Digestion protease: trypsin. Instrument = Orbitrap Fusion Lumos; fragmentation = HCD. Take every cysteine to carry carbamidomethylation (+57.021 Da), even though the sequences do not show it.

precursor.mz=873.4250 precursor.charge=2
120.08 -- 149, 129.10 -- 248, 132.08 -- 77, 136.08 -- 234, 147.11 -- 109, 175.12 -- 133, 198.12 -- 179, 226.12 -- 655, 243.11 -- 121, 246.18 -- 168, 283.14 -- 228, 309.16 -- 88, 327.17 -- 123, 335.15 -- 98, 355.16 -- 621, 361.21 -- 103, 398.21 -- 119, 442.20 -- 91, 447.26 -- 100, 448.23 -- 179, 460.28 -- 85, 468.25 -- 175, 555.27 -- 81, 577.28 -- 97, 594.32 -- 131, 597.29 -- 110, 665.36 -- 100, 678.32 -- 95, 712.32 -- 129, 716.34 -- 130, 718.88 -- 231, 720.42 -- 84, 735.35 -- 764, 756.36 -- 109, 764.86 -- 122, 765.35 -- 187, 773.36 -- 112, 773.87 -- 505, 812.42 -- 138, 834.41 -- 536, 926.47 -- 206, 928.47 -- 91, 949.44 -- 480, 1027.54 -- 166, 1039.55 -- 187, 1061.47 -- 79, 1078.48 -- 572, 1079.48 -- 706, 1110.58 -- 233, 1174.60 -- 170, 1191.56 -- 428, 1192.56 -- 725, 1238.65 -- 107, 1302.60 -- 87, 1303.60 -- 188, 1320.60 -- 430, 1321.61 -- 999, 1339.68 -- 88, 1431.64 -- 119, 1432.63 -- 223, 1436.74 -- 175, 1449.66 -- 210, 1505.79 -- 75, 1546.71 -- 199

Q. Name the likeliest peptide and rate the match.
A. LSPQELEDVGTELCR
Probability correct: 99%

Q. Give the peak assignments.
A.
  175.12 y1
  335.15 y2
  355.16 PQE internal
  448.23 y3
  468.25 PQEL internal
  555.27 b5
  577.28 y4
  597.29 PQELE internal
  678.32 y5
  735.35 y6
  764.86 y13-NH3^2
  765.35 y13-NH3^2 13C
  773.36 y13^2
  834.41 y7
  949.44 y8
  1078.48 y9
  1079.48 y9 13C
  1191.56 y10
  1302.60 y11-H2O
  1320.60 y11
  1431.64 y12-NH3

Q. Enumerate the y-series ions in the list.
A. y1, y2, y3, y4, y5, y6, y7, y8, y9, y10, y11 and y13.

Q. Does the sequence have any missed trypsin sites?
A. None were missed.